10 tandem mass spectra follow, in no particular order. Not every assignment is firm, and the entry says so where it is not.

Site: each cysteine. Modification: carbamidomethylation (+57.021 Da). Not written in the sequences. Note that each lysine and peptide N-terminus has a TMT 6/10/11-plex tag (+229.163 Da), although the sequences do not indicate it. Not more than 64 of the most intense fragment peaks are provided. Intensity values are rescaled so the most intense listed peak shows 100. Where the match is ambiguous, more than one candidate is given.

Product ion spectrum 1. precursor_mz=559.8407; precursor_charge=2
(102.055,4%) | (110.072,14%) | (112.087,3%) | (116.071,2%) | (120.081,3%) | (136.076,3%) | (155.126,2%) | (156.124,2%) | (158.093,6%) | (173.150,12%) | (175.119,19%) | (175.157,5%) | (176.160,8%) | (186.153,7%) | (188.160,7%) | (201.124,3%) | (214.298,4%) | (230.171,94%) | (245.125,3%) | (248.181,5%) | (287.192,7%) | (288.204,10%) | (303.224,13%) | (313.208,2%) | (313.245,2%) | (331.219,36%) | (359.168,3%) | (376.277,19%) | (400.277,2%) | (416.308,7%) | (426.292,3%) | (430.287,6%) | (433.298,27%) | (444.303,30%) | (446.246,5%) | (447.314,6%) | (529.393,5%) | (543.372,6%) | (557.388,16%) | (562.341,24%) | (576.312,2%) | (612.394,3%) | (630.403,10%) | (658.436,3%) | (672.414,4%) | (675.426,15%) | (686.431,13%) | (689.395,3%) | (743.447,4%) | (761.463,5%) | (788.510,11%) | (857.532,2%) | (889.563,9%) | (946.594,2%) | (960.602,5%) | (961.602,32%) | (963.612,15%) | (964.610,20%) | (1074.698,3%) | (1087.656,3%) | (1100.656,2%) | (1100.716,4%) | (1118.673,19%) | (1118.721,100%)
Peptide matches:
1. TVLSLNSR, 99%
What each peak is: cleaved tag 230.171, b1 331.219, prec 1118.673, y1 175.119, a1 303.224, b4 630.403, b2 430.287, b3 543.372, y1-NH3 158.093, y3-NH3 359.168, Imm-R-NH3 112.087, y2-NH3 245.125, b4-H2O 612.394, y6 689.395, b6 857.532, y5 576.312

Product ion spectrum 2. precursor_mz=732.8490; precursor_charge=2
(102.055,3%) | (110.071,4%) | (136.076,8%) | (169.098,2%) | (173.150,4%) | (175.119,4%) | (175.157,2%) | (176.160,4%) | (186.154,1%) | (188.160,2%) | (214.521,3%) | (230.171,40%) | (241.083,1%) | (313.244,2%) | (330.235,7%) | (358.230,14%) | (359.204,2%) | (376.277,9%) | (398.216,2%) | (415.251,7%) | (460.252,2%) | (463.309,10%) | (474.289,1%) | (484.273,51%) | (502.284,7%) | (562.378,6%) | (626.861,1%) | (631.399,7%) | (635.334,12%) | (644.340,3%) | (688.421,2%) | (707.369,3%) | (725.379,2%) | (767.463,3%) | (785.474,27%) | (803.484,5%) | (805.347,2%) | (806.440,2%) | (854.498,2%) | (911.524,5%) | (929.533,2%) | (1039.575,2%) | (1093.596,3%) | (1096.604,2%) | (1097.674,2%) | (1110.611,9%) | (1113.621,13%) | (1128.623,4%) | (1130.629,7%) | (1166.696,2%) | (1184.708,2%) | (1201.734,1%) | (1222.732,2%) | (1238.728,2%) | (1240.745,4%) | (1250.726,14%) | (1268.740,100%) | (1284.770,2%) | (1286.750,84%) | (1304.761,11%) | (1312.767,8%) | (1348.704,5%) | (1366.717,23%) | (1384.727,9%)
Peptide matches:
1. QGS[Phospho]PGS[Phospho]VSK, 99%
What each peak is: b3-H3PO4 484.273, cleaved tag 230.171, y6-H3PO4 785.474, b1 358.230, y2 463.309, y1 376.277, b2 415.251, a1 330.235, y4-H3PO4 631.399, y3 562.378, y5-H3PO4 688.421, b6-H3PO4 805.347

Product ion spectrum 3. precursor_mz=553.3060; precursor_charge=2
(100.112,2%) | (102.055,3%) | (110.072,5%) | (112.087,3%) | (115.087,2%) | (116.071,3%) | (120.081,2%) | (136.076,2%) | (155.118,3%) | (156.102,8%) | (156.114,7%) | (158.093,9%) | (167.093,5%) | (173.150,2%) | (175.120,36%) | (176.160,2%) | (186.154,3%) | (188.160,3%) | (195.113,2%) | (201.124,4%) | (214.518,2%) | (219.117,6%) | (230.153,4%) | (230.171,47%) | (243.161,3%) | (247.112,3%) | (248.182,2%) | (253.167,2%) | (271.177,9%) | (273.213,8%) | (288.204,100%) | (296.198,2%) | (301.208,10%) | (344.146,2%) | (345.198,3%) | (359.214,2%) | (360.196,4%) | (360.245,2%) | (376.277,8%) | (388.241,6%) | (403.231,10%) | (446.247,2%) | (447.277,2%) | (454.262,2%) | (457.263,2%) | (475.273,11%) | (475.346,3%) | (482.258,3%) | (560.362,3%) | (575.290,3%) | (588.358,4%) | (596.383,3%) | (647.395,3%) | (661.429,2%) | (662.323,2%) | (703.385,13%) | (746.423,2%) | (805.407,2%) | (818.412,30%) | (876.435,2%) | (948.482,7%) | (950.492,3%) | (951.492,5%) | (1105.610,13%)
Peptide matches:
1. ASSLDDLR, 99%
What each peak is: y2 288.204, cleaved tag 230.171, y1 175.120, b6 818.412, b5 703.385, prec 1105.610, b3 475.273, b1 301.208, y3 403.231, y1-NH3 158.093, y2-NH3 271.177, a1 273.213, b2 388.241, b4 588.358, int(SL) 201.124, Imm-R-NH3 112.087, a4 560.362, a2 360.245, a3 447.277, y7 805.407, b3-H2O 457.263, int(LDD) 344.146

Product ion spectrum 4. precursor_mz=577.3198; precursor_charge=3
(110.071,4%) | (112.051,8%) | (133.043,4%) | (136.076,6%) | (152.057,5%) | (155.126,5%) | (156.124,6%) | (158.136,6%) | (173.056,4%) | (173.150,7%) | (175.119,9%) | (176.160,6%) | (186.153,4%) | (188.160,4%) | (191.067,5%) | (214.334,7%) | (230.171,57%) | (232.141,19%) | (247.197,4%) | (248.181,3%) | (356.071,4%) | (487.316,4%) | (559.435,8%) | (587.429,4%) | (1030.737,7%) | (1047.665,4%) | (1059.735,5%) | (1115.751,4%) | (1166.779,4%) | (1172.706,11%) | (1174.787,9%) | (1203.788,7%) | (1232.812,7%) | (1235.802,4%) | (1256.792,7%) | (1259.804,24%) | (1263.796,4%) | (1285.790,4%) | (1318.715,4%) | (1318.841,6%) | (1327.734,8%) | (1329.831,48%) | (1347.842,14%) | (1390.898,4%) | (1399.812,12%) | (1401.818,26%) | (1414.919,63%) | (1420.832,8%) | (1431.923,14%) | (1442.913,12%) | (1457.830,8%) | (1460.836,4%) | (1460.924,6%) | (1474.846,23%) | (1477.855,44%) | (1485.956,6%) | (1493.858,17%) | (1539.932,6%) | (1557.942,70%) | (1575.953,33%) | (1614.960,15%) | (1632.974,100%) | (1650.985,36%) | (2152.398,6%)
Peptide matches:
1. KNKGSGS[Phospho]LDG, 80%
2. KNKGS[Phospho]GSLDG, 5%
These differ only in where the modification sits.
What each peak is under the best match: cleaved tag 230.171, b6 1259.804, a1 559.435, a3 1030.737, y2 191.067, b1 587.429, b4 1115.751, y2-H2O 173.056

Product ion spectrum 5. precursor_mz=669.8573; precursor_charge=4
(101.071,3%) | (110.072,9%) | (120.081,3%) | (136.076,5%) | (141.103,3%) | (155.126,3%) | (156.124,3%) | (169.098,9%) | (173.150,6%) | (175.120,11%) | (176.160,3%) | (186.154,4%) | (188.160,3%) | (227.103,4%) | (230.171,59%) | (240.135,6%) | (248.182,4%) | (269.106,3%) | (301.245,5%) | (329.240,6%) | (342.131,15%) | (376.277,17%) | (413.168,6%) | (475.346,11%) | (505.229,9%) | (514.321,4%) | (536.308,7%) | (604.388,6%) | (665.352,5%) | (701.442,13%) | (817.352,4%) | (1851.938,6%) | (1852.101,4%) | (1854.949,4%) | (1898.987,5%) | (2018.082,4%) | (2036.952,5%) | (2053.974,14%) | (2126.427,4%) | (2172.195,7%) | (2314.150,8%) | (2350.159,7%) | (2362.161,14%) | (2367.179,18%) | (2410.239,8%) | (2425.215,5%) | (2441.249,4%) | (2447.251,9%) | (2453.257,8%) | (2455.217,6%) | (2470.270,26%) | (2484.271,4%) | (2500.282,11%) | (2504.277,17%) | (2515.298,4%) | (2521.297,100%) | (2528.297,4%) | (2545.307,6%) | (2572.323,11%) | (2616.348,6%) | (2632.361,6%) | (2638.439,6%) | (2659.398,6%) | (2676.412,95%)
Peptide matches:
1. CDCGNSKFKNLECK, 90%
What each peak is: prec 2676.412, cleaved tag 230.171, y1 376.277, b2 505.229, y12 2172.195, y2 536.308, y3 665.352, b10 1898.987, Imm-F 120.081

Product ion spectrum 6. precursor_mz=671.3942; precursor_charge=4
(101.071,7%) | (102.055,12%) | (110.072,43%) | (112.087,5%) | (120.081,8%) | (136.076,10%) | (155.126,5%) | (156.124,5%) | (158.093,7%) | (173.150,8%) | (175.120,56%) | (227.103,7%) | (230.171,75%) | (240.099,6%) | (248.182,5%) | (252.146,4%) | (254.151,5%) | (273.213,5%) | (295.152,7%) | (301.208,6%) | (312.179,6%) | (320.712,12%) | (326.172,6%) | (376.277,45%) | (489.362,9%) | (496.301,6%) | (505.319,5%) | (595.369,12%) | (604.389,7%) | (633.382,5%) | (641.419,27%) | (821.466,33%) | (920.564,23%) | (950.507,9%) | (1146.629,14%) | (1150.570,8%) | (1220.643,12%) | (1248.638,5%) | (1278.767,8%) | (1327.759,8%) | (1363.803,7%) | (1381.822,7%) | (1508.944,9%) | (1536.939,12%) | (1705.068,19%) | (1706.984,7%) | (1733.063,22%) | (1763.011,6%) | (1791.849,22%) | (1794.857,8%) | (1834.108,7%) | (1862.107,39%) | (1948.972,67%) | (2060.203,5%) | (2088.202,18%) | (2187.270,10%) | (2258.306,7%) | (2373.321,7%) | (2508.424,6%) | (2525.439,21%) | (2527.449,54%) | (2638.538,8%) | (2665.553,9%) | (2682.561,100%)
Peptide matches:
1. AFKDTGKTPVEPEVAIHR, 99%
What each peak is: prec 2682.561, cleaved tag 230.171, y1 175.120, Imm-H 110.072, b11 1862.107, y7 821.466, b4 920.564, b10 1733.063, a10 1705.068, b13 2088.202, y10 1146.629, b8 1536.939, Imm-E 102.055, y5 595.369, b14 2187.270, y8 950.507, a8 1508.944, Imm-F 120.081, a11 1834.108, b15 2258.306, y1-NH3 158.093, y2-NH3 295.152, y14 1763.011, y4 496.301, y2 312.179, b1 301.208, int(PVE) 326.172, a1 273.213, a13 2060.203, Imm-R-NH3 112.087

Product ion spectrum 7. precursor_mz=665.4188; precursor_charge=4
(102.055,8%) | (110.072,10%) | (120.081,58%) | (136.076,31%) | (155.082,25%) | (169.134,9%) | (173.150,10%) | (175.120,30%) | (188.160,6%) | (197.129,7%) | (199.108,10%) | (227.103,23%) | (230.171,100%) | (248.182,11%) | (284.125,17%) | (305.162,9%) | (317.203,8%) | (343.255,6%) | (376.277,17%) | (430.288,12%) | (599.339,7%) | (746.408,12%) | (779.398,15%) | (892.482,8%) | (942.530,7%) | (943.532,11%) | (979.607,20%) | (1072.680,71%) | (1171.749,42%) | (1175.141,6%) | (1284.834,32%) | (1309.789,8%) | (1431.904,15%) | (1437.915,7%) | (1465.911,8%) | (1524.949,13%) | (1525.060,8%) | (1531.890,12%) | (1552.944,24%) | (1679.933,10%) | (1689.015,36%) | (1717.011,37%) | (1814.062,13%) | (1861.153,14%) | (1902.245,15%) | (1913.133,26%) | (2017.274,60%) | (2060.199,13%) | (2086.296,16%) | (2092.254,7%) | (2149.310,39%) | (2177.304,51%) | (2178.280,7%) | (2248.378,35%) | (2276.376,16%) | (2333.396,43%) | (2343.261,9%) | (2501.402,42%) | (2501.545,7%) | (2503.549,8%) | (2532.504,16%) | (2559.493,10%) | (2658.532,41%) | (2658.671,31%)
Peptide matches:
1. ICFELLELLKAHKK, 90%
What each peak is: cleaved tag 230.171, Imm-F 120.081, prec 2658.671, y1 376.277, b4 779.398, Imm-H 110.072, b5 892.482, y7 1525.060, Imm-E 102.055, b1 343.255

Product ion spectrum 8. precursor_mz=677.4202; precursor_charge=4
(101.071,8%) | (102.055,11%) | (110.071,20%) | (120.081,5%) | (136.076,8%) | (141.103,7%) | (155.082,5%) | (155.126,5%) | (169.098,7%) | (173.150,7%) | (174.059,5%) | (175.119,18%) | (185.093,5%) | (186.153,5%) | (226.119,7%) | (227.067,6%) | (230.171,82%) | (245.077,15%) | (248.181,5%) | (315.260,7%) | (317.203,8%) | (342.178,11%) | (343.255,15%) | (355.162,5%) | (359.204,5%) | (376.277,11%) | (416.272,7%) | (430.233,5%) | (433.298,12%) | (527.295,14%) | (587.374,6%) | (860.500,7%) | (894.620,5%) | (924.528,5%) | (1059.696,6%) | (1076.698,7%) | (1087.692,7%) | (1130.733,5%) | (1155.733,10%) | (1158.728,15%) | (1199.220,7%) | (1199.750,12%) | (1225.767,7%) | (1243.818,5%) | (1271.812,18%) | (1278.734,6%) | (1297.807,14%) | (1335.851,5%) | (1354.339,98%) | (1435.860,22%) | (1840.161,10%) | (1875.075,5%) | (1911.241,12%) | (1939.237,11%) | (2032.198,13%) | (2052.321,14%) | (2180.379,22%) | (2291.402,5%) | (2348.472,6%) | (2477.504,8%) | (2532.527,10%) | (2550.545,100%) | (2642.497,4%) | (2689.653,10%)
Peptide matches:
1. SVLSGKGALPGKGVLQPAPSR, 99%
What each peak is: cleaved tag 230.171, b16 2180.379, y12 1435.860, y1 175.119, b9 1271.812, b8 1158.728, y5 527.295, b15 2052.321, a14 1911.241, y3-NH3 342.178, b14 1939.237, b13 1840.161, b1 317.203, Imm-Q 101.071, b2 416.272, b7 1087.692, a7 1059.696, b18 2348.472, a8 1130.733, y9 924.528, y19 2291.402, a9 1243.818, y3 359.204

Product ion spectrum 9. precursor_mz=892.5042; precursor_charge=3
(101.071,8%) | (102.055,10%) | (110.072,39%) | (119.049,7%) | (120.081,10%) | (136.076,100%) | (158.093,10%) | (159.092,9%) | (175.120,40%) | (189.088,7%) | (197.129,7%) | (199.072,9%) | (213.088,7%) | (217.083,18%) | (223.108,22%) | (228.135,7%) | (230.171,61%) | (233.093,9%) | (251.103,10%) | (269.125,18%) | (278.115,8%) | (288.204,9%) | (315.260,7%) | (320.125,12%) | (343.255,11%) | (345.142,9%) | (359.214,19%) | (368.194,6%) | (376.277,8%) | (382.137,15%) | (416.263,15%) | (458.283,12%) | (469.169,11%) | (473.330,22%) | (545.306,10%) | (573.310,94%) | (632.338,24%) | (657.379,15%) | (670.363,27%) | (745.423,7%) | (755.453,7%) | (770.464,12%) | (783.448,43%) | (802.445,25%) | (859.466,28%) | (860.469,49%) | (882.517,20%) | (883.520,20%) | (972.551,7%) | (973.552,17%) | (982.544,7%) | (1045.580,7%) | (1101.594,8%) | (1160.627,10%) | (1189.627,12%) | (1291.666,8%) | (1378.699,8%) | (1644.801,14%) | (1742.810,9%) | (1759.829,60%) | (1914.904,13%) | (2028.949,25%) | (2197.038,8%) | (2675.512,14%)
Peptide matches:
1. LANELPDWFQTAKTEPK, 90%
What each peak is: cleaved tag 230.171, y2 473.330, b4 657.379, prec 2675.512, b5 770.464, b1 343.255, Imm-F 120.081, Imm-E 102.055, Imm-W 159.092, y1 376.277, Imm-Q 101.071, a1 315.260, b7 982.544

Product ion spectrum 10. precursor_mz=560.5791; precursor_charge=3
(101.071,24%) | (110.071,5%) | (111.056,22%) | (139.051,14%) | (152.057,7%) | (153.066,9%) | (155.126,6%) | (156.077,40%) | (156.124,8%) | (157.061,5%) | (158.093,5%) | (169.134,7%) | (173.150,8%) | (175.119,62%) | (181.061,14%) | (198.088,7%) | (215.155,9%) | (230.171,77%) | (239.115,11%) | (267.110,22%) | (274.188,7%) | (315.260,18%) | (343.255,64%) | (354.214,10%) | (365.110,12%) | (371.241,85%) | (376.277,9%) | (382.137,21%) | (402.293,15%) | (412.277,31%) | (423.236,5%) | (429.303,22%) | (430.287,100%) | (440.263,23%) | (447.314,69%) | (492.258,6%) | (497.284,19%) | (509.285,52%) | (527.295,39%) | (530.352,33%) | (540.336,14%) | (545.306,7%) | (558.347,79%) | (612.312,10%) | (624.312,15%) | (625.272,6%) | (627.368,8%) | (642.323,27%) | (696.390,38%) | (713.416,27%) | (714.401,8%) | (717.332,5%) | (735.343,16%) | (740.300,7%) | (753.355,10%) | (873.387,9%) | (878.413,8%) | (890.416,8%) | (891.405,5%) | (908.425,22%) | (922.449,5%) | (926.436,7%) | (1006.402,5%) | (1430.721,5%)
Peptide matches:
1. LSQSS[Phospho]QDSS[Phospho]PVR, 55%
2. LSQS[Phospho]SQDSS[Phospho]PVR, 40%
These differ only in where the modification sits.
What each peak is under the best match: b2 430.287, y3 371.241, b3 558.347, cleaved tag 230.171, b1 343.255, y1 175.119, y5-H3PO4 527.295, a3 530.352, b2-H2O 412.277, y6-H3PO4 642.323, Imm-Q 101.071, y4-H3PO4 440.263, a1 315.260, a2 402.293, b3-H2O 540.336, y3-NH3 354.214, b5-H3PO4 714.401, b4-H2O 627.368, y6 740.300, y2 274.188, y5 625.272, y1-NH3 158.093

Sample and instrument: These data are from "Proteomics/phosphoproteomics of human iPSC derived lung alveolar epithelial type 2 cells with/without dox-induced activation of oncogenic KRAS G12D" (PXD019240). Species of origin: Homo sapiens. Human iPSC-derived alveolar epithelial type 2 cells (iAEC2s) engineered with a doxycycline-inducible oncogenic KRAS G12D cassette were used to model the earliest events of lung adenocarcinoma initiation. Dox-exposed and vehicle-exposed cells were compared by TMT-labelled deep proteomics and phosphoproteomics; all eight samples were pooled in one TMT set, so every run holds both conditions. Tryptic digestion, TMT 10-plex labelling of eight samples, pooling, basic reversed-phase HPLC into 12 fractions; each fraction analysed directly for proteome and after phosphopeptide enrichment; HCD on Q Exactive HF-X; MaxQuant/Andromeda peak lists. The proteins underwent trypsin digestion. MS used: Q Exactive HF-X. Peaks come from MaxQuant's processed lists, in which most multiply charged fragments are given as 1+.